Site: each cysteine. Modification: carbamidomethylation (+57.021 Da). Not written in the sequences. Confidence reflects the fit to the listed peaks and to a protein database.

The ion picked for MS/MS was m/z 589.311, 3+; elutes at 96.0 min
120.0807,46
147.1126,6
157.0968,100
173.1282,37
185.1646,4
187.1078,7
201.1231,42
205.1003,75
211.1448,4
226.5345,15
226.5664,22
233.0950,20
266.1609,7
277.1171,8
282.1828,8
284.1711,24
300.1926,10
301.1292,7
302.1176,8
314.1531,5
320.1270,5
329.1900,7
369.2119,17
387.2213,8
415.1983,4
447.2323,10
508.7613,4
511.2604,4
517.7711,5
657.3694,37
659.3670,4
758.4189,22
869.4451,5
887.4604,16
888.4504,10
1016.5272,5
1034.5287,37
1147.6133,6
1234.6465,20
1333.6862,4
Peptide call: TMSLVSIFETPLYHK - very high, 99%
Chemical formula: C82H128N18O23S
Monoisotopic mass: 1764.9120 Da
From protein: Phosphate butyryltransferase (CBS1_01035, A0ABX5QPS2)
Position in protein: 117-131
Protein's organism: Fervidobacterium changbaicum
Precursor neutral mass: 1764.911 Da
Peak identities: 205.10 a(2) | 120.08 imm F | 201.12 internal-SL | 1034.53 y(8) | 173.13 internal-SL-CO | 657.37 y(5) | 284.17 y(2) | 758.42 y(6) | 233.10 b(2) | 1234.65 y(10) | 887.46 y(7) | 300.19 internal-SLV | 447.23 y(3) | 277.12 internal-FE | 282.18 internal-SLV-H2O | 302.12 b(3)-H2O | 387.22 internal-SLVS | 329.19 y(5)++ | 266.16 y(2)-H2O | 187.11 internal-VS | 301.13 internal-YH | 147.11 y(1) | 1147.61 y(9) | 869.45 y(7)-H2O | 1016.53 y(8)-H2O | 517.77 y(8)++ | 320.13 b(3) | 415.20 b(4)-H2O | 211.14 internal-PL | 508.76 y(8)-H2O++

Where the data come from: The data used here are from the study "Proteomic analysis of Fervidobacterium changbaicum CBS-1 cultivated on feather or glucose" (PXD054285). Sample organism: Fervidobacterium changbaicum. Conditions of this sample: strain: CBS-1; genome: CP026721. For digestion, trypsin was used. Run on Orbitrap Exploris 480.